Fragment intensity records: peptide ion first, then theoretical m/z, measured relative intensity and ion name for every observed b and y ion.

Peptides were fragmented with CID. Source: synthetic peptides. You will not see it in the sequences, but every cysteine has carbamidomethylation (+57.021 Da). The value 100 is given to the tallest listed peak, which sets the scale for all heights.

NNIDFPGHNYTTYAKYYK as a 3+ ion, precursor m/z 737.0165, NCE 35
Mz=229.093; relInt=7; annotation=b2
Mz=237.123; relInt=1; annotation=y3++
Mz=301.171; relInt=1; annotation=y4++
Mz=310.176; relInt=1; annotation=y2
Mz=342.177; relInt=11; annotation=b3
Mz=418.221; relInt=1; annotation=y6++
Mz=448.206; relInt=1; annotation=b8++
Mz=457.204; relInt=3; annotation=b4
Mz=473.239; relInt=2; annotation=y3
Mz=505.228; relInt=1; annotation=b9++
Mz=519.269; relInt=2; annotation=y8++
Mz=601.334; relInt=4; annotation=y4
Mz=604.273; relInt=4; annotation=b5
Mz=637.283; relInt=2; annotation=b11++
Mz=657.822; relInt=2; annotation=y10++
Mz=672.372; relInt=3; annotation=y5
Mz=701.325; relInt=3; annotation=b6
Mz=754.862; relInt=3; annotation=y12++
Mz=769.339; relInt=1; annotation=b13++
Mz=803.388; relInt=48; annotation=y13++
Mz=804.857; relInt=8; annotation=b14++
Mz=835.435; relInt=3; annotation=y6
Mz=868.905; relInt=3; annotation=b15++
Mz=876.923; relInt=35; annotation=y14++
Mz=895.406; relInt=1; annotation=b8
Mz=934.436; relInt=100; annotation=y15++
Mz=936.483; relInt=4; annotation=y7
Mz=990.978; relInt=52; annotation=y16++
Mz=1009.449; relInt=1; annotation=b9
Mz=1031.968; relInt=4; annotation=b17++
Mz=1037.530; relInt=3; annotation=y8
Mz=1172.512; relInt=1; annotation=b10
Mz=1200.594; relInt=1; annotation=y9
Mz=1273.560; relInt=1; annotation=b11
Mz=1314.636; relInt=1; annotation=y10
Mz=1608.708; relInt=1; annotation=b14

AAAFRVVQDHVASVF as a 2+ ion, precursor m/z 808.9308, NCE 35
Mz=265.155; relInt=1; annotation=y2
Mz=352.187; relInt=1; annotation=y3
Mz=358.216; relInt=1; annotation=b7++
Mz=361.187; relInt=1; annotation=b4
Mz=422.245; relInt=1; annotation=b8++
Mz=423.224; relInt=2; annotation=y4
Mz=501.256; relInt=1; annotation=y9++
Mz=517.288; relInt=3; annotation=b5
Mz=522.292; relInt=1; annotation=y5
Mz=548.288; relInt=34; annotation=b10++
Mz=597.823; relInt=61; annotation=b11++
Mz=616.357; relInt=4; annotation=b6
Mz=628.841; relInt=1; annotation=y11++
Mz=633.341; relInt=100; annotation=b12++
Mz=659.351; relInt=11; annotation=y6
Mz=676.857; relInt=48; annotation=b13++
Mz=702.375; relInt=2; annotation=y12++
Mz=715.425; relInt=10; annotation=b7
Mz=726.391; relInt=32; annotation=b14++
Mz=737.894; relInt=5; annotation=y13++
Mz=773.412; relInt=3; annotation=y14++
Mz=774.378; relInt=4; annotation=y7
Mz=843.484; relInt=11; annotation=b8
Mz=902.437; relInt=3; annotation=y8
Mz=958.510; relInt=25; annotation=b9
Mz=1001.505; relInt=2; annotation=y9
Mz=1095.569; relInt=12; annotation=b10
Mz=1100.573; relInt=2; annotation=y10
Mz=1194.638; relInt=9; annotation=b11
Mz=1256.675; relInt=1; annotation=y11
Mz=1265.675; relInt=1; annotation=b12
Mz=1352.707; relInt=1; annotation=b13
Mz=1403.743; relInt=1; annotation=y12
Mz=1451.775; relInt=1; annotation=b14
Mz=1474.780; relInt=1; annotation=y13

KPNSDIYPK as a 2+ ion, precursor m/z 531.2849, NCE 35
Mz=214.119; relInt=1; annotation=b4++
Mz=226.155; relInt=21; annotation=b2
Mz=244.166; relInt=49; annotation=y2
Mz=318.174; relInt=1; annotation=y5++
Mz=328.174; relInt=1; annotation=b6++
Mz=340.198; relInt=1; annotation=b3
Mz=407.229; relInt=9; annotation=y3
Mz=409.706; relInt=4; annotation=b7++
Mz=427.230; relInt=3; annotation=b4
Mz=458.232; relInt=10; annotation=b8++
Mz=467.237; relInt=40; annotation=y8++
Mz=520.313; relInt=60; annotation=y4
Mz=542.257; relInt=41; annotation=b5
Mz=635.340; relInt=3; annotation=y5
Mz=655.341; relInt=12; annotation=b6
Mz=722.372; relInt=7; annotation=y6
Mz=818.404; relInt=100; annotation=b7
Mz=836.415; relInt=17; annotation=y7
Mz=915.457; relInt=5; annotation=b8
Mz=933.468; relInt=63; annotation=y8

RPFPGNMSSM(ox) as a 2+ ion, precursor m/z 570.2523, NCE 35
Mz=166.053; relInt=13; annotation=y1
Mz=253.085; relInt=27; annotation=y2
Mz=254.161; relInt=61; annotation=b2
Mz=278.156; relInt=2; annotation=b5++
Mz=335.177; relInt=2; annotation=b6++
Mz=340.117; relInt=14; annotation=y3
Mz=400.697; relInt=5; annotation=b7++
Mz=401.230; relInt=100; annotation=b3
Mz=444.213; relInt=3; annotation=b8++
Mz=471.158; relInt=14; annotation=y4
Mz=487.729; relInt=17; annotation=b9++
Mz=498.282; relInt=4; annotation=b4
Mz=555.304; relInt=10; annotation=b5
Mz=585.201; relInt=2; annotation=y5
Mz=642.222; relInt=3; annotation=y6
Mz=669.347; relInt=19; annotation=b6
Mz=739.275; relInt=91; annotation=y7
Mz=800.387; relInt=41; annotation=b7
Mz=886.343; relInt=65; annotation=y8
Mz=887.419; relInt=53; annotation=b8
Mz=974.451; relInt=45; annotation=b9
Mz=983.396; relInt=1; annotation=y9

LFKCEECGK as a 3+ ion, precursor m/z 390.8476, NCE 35
Mz=147.113; relInt=1; annotation=y1
Mz=182.586; relInt=1; annotation=y3++
Mz=195.131; relInt=1; annotation=b3++
Mz=204.134; relInt=1; annotation=y2
Mz=247.107; relInt=1; annotation=y4++
Mz=261.160; relInt=5; annotation=b2
Mz=275.146; relInt=1; annotation=b4++
Mz=339.668; relInt=1; annotation=b5++
Mz=364.165; relInt=3; annotation=y3
Mz=404.189; relInt=1; annotation=b6++
Mz=455.691; relInt=62; annotation=y7++
Mz=484.204; relInt=1; annotation=b7++
Mz=493.208; relInt=2; annotation=y4
Mz=512.715; relInt=1; annotation=b8++
Mz=529.226; relInt=100; annotation=y8++
Mz=549.285; relInt=1; annotation=b4
Mz=622.250; relInt=1; annotation=y5
Mz=678.328; relInt=1; annotation=b5
Mz=782.281; relInt=4; annotation=y6
Mz=807.371; relInt=1; annotation=b6
Mz=910.376; relInt=1; annotation=y7

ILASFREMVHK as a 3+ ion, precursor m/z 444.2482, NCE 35
Mz=147.113; relInt=2; annotation=y1
Mz=192.124; relInt=1; annotation=y3++
Mz=227.175; relInt=89; annotation=b2
Mz=257.644; relInt=1; annotation=y4++
Mz=284.172; relInt=1; annotation=y2
Mz=298.213; relInt=6; annotation=b3
Mz=322.165; relInt=1; annotation=y5++
Mz=344.711; relInt=1; annotation=b6++
Mz=383.240; relInt=1; annotation=y3
Mz=385.245; relInt=1; annotation=b4
Mz=400.216; relInt=2; annotation=y6++
Mz=409.232; relInt=1; annotation=b7++
Mz=473.750; relInt=6; annotation=y7++
Mz=474.752; relInt=2; annotation=b8++
Mz=514.281; relInt=2; annotation=y4
Mz=517.266; relInt=29; annotation=y8++
Mz=532.313; relInt=1; annotation=b5
Mz=592.816; relInt=5; annotation=b10++
Mz=609.327; relInt=100; annotation=y10++
Mz=643.323; relInt=1; annotation=y5
Mz=688.414; relInt=1; annotation=b6
Mz=817.457; relInt=1; annotation=b7
Mz=1033.525; relInt=1; annotation=y8
Mz=1047.566; relInt=1; annotation=b9

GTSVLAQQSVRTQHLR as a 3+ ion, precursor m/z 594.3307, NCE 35
Mz=175.119; relInt=1; annotation=y1
Mz=213.135; relInt=1; annotation=y3++
Mz=246.108; relInt=1; annotation=b3
Mz=277.164; relInt=1; annotation=y4++
Mz=288.203; relInt=1; annotation=y2
Mz=345.177; relInt=3; annotation=b4
Mz=405.738; relInt=9; annotation=y6++
Mz=425.262; relInt=2; annotation=y3
Mz=455.272; relInt=9; annotation=y7++
Mz=458.261; relInt=4; annotation=b5
Mz=498.789; relInt=7; annotation=y8++
Mz=529.298; relInt=3; annotation=b6
Mz=553.320; relInt=1; annotation=y4
Mz=562.818; relInt=11; annotation=y9++
Mz=564.312; relInt=4; annotation=b11++
Mz=626.847; relInt=21; annotation=y10++
Mz=654.368; relInt=5; annotation=y5
Mz=657.357; relInt=1; annotation=b7
Mz=662.366; relInt=59; annotation=y11++
Mz=678.865; relInt=1; annotation=b13++
Mz=718.908; relInt=100; annotation=y12++
Mz=747.395; relInt=1; annotation=b14++
Mz=768.442; relInt=9; annotation=y13++
Mz=785.415; relInt=3; annotation=b8
Mz=803.937; relInt=2; annotation=b15++
Mz=810.469; relInt=1; annotation=y6
Mz=811.958; relInt=30; annotation=y14++
Mz=862.482; relInt=1; annotation=y15++
Mz=872.447; relInt=2; annotation=b9
Mz=909.538; relInt=1; annotation=y7
Mz=971.516; relInt=1; annotation=b10
Mz=996.570; relInt=1; annotation=y8

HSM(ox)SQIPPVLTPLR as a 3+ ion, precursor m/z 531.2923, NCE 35
Mz=175.119; relInt=3; annotation=y1
Mz=193.132; relInt=1; annotation=y3++
Mz=225.098; relInt=1; annotation=b2
Mz=230.086; relInt=1; annotation=b4++
Mz=288.203; relInt=12; annotation=y2
Mz=294.116; relInt=2; annotation=b5++
Mz=300.197; relInt=1; annotation=y5++
Mz=350.658; relInt=8; annotation=b6++
Mz=372.134; relInt=1; annotation=b3
Mz=385.256; relInt=2; annotation=y3
Mz=398.258; relInt=1; annotation=y7++
Mz=399.184; relInt=9; annotation=b7++
Mz=446.784; relInt=100; annotation=y8++
Mz=447.711; relInt=54; annotation=b8++
Mz=459.166; relInt=4; annotation=b4
Mz=486.303; relInt=6; annotation=y4
Mz=497.245; relInt=8; annotation=b9++
Mz=503.326; relInt=5; annotation=y9++
Mz=553.787; relInt=7; annotation=b10++
Mz=567.356; relInt=1; annotation=y10++
Mz=587.224; relInt=5; annotation=b5
Mz=599.388; relInt=5; annotation=y5
Mz=604.311; relInt=5; annotation=b11++
Mz=610.872; relInt=1; annotation=y11++
Mz=684.389; relInt=2; annotation=y12++
Mz=698.456; relInt=1; annotation=y6
Mz=700.308; relInt=65; annotation=b6
Mz=709.379; relInt=2; annotation=b13++
Mz=795.509; relInt=8; annotation=y7
Mz=797.361; relInt=1; annotation=b7
Mz=892.561; relInt=7; annotation=y8
Mz=894.414; relInt=1; annotation=b8
Mz=993.482; relInt=1; annotation=b9
Mz=1005.646; relInt=1; annotation=y9

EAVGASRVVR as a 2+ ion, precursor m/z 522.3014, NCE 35
Mz=175.119; relInt=26; annotation=y1
Mz=201.087; relInt=11; annotation=b2
Mz=274.187; relInt=4; annotation=y2
Mz=300.155; relInt=2; annotation=b3
Mz=308.698; relInt=2; annotation=y5++
Mz=336.177; relInt=1; annotation=b7++
Mz=344.217; relInt=2; annotation=y6++
Mz=357.177; relInt=1; annotation=b4
Mz=372.727; relInt=7; annotation=y7++
Mz=373.256; relInt=11; annotation=y3
Mz=385.711; relInt=1; annotation=b8++
Mz=422.262; relInt=15; annotation=y8++
Mz=428.214; relInt=1; annotation=b5
Mz=435.246; relInt=1; annotation=b9++
Mz=457.780; relInt=100; annotation=y9++
Mz=529.357; relInt=1; annotation=y4
Mz=616.389; relInt=3; annotation=y5
Mz=671.347; relInt=9; annotation=b7
Mz=687.426; relInt=2; annotation=y6
Mz=744.448; relInt=6; annotation=y7
Mz=770.416; relInt=6; annotation=b8
Mz=843.516; relInt=2; annotation=y8
Mz=869.484; relInt=37; annotation=b9
Mz=914.553; relInt=1; annotation=y9

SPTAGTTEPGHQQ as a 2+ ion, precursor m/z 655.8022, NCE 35
Mz=185.092; relInt=1; annotation=b2
Mz=275.135; relInt=2; annotation=y2
Mz=286.140; relInt=2; annotation=b3
Mz=357.177; relInt=6; annotation=b4
Mz=398.683; relInt=1; annotation=y7++
Mz=412.194; relInt=4; annotation=y3
Mz=414.198; relInt=4; annotation=b5
Mz=449.207; relInt=1; annotation=y8++
Mz=469.215; relInt=3; annotation=y4
Mz=477.717; relInt=1; annotation=y9++
Mz=513.236; relInt=1; annotation=y10++
Mz=515.246; relInt=6; annotation=b6
Mz=518.738; relInt=2; annotation=b11++
Mz=563.760; relInt=8; annotation=y11++
Mz=566.268; relInt=100; annotation=y5
Mz=582.768; relInt=15; annotation=b12++
Mz=612.286; relInt=6; annotation=y12++
Mz=616.294; relInt=6; annotation=b7
Mz=695.311; relInt=13; annotation=y6
Mz=745.336; relInt=32; annotation=b8
Mz=796.358; relInt=24; annotation=y7
Mz=842.389; relInt=1; annotation=b9
Mz=897.406; relInt=16; annotation=y8
Mz=899.411; relInt=2; annotation=b10
Mz=954.428; relInt=40; annotation=y9
Mz=1025.465; relInt=15; annotation=y10
Mz=1036.469; relInt=8; annotation=b11
Mz=1126.512; relInt=6; annotation=y11
Mz=1164.528; relInt=3; annotation=b12
Mz=1223.565; relInt=1; annotation=y12

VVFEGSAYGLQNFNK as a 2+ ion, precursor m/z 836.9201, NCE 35
Mz=261.156; relInt=6; annotation=y2
Mz=346.213; relInt=4; annotation=b3
Mz=408.224; relInt=9; annotation=y3
Mz=475.255; relInt=7; annotation=b4
Mz=492.251; relInt=1; annotation=y8++
Mz=522.267; relInt=37; annotation=y4
Mz=527.769; relInt=1; annotation=y9++
Mz=532.277; relInt=3; annotation=b5
Mz=571.285; relInt=1; annotation=y10++
Mz=599.796; relInt=2; annotation=y11++
Mz=619.309; relInt=6; annotation=b6
Mz=650.326; relInt=43; annotation=y5
Mz=664.318; relInt=3; annotation=y12++
Mz=690.346; relInt=32; annotation=b7
Mz=737.852; relInt=97; annotation=y13++
Mz=763.410; relInt=18; annotation=y6
Mz=787.386; relInt=2; annotation=y14++
Mz=820.431; relInt=99; annotation=y7
Mz=853.409; relInt=28; annotation=b8
Mz=910.430; relInt=13; annotation=b9
Mz=983.495; relInt=100; annotation=y8
Mz=1023.515; relInt=31; annotation=b10
Mz=1054.532; relInt=29; annotation=y9
Mz=1141.564; relInt=21; annotation=y10
Mz=1151.573; relInt=29; annotation=b11
Mz=1198.585; relInt=47; annotation=y11
Mz=1265.616; relInt=11; annotation=b12
Mz=1327.628; relInt=16; annotation=y12
Mz=1412.684; relInt=17; annotation=b13
Mz=1474.696; relInt=12; annotation=y13
Mz=1526.727; relInt=8; annotation=b14

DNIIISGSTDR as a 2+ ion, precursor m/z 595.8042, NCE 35
Mz=175.119; relInt=3; annotation=y1
Mz=230.077; relInt=29; annotation=b2
Mz=268.127; relInt=1; annotation=y5++
Mz=290.146; relInt=3; annotation=y2
Mz=311.643; relInt=1; annotation=y6++
Mz=343.161; relInt=64; annotation=b3
Mz=368.185; relInt=2; annotation=y7++
Mz=391.194; relInt=5; annotation=y3
Mz=456.245; relInt=89; annotation=b4
Mz=478.226; relInt=12; annotation=y4
Mz=481.269; relInt=11; annotation=y9++
Mz=535.247; relInt=57; annotation=y5
Mz=538.291; relInt=32; annotation=y10++
Mz=569.329; relInt=100; annotation=b5
Mz=622.279; relInt=77; annotation=y6
Mz=656.361; relInt=51; annotation=b6
Mz=713.383; relInt=28; annotation=b7
Mz=735.363; relInt=82; annotation=y7
Mz=800.415; relInt=5; annotation=b8
Mz=848.447; relInt=61; annotation=y8
Mz=901.463; relInt=3; annotation=b9
Mz=961.531; relInt=7; annotation=y9
Mz=1016.490; relInt=4; annotation=b10

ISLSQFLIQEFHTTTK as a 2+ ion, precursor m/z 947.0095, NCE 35
Mz=314.207; relInt=1; annotation=b3
Mz=349.208; relInt=7; annotation=y3
Mz=401.239; relInt=2; annotation=b4
Mz=450.256; relInt=22; annotation=y4
Mz=496.246; relInt=1; annotation=y8++
Mz=529.298; relInt=5; annotation=b5
Mz=552.788; relInt=2; annotation=y9++
Mz=587.315; relInt=27; annotation=y5
Mz=609.330; relInt=1; annotation=y10++
Mz=676.366; relInt=11; annotation=b6
Mz=682.864; relInt=6; annotation=y11++
Mz=722.385; relInt=1; annotation=b12++
Mz=734.383; relInt=35; annotation=y6
Mz=746.893; relInt=5; annotation=y12++
Mz=772.909; relInt=17; annotation=b13++
Mz=789.451; relInt=16; annotation=b7
Mz=823.433; relInt=1; annotation=b14++
Mz=846.951; relInt=17; annotation=y14++
Mz=863.426; relInt=49; annotation=y7
Mz=873.957; relInt=2; annotation=b15++
Mz=890.467; relInt=10; annotation=y15++
Mz=902.535; relInt=12; annotation=b8
Mz=991.484; relInt=94; annotation=y8
Mz=1030.593; relInt=7; annotation=b9
Mz=1104.568; relInt=100; annotation=y9
Mz=1159.636; relInt=9; annotation=b10
Mz=1217.652; relInt=70; annotation=y10
Mz=1306.704; relInt=8; annotation=b11
Mz=1364.721; relInt=53; annotation=y11
Mz=1443.763; relInt=26; annotation=b12
Mz=1492.779; relInt=9; annotation=y12
Mz=1544.811; relInt=14; annotation=b13
Mz=1579.812; relInt=8; annotation=y13
Mz=1645.858; relInt=6; annotation=b14
Mz=1692.896; relInt=1; annotation=y14
Mz=1746.906; relInt=3; annotation=b15
Mz=1779.928; relInt=1; annotation=y15